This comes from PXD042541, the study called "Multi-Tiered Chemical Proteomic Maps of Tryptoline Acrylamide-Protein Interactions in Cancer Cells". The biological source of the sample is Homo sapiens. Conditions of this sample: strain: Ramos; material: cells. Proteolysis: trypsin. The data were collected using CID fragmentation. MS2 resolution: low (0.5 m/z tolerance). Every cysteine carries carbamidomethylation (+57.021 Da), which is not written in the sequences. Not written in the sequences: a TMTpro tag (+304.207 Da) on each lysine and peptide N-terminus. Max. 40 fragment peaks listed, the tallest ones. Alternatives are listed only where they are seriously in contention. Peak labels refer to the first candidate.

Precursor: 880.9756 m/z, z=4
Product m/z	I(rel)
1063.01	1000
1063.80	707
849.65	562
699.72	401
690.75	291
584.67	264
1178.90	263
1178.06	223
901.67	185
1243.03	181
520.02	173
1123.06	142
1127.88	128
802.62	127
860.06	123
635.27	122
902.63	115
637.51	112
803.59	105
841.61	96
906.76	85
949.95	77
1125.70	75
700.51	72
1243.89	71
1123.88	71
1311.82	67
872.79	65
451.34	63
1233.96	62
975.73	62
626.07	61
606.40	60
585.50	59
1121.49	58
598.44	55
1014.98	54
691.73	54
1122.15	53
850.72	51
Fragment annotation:
451.34  y1
520.02  b7²⁺
584.67  b8²⁺
598.44  y2
606.40  b3
635.27  b9²⁺
699.72  b10²⁺
802.62  b5
901.67  b6
902.63  b6 isotope
1063.01  y17²⁺
1178.06  y19²⁺
Suggested sequence: EATPVVHETEPESGSQPRPAVLSGYFK (strong)
Error: +6.8 ppm
Cleavages seen: 9 of 26
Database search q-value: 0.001
Stretches of unproven order: E1-T3, P4-V5, P11-Y25